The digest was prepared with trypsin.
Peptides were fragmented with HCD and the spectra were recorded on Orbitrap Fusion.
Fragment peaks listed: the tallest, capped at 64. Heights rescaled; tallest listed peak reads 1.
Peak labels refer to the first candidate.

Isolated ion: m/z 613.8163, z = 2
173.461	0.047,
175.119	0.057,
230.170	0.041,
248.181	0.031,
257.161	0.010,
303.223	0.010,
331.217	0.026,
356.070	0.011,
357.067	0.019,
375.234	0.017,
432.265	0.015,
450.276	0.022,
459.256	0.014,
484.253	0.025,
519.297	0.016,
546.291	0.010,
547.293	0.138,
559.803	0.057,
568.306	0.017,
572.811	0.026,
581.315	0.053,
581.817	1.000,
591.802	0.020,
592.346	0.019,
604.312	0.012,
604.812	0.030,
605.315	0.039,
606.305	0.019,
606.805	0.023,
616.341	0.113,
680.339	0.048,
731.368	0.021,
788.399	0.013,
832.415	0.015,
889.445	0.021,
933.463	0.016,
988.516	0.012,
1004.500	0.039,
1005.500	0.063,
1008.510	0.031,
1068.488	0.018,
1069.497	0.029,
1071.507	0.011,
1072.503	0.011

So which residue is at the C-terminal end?
R, that is, arginine.

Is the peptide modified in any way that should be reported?
Yes. To report: a TMT 6/10/11-plex tag on the N-terminus, deamidation on N3 and oxidation on M5.

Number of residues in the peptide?
The peptide is 9 residues long.

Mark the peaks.
y1 = 175.119 | whole tag = 230.170 | y2-NH3 = 257.161 | a1 = 303.223 | b1 = 331.217 | y3 = 375.234 | b2 = 432.265 | y4-NH3 = 459.256 | a3 = 519.297 | b3 = 547.293 | precursor-CH4SO++ = 581.817 | b4 = 604.312 | precursor-H2O++ = 604.812 | precursor-H2O++ isotope = 605.315 | y6-CH4SO = 616.341 | y6 = 680.339 | y7-CH4SO = 731.368 | b6-CH4SO = 788.399 | y8-CH4SO = 832.415 | b7-CH4SO = 889.445 | b8-CH4SO = 988.516

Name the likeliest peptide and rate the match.
- (tmt)-TTN(deam)GM(ox)TTVR, 0.99

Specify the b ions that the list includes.
b1, b2, b3 and b4.

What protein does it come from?
Solute carrier family 15 member 2 (SLC15A2, Q16348), residues 510 to 518.

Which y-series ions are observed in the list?
y1, y3 and y6.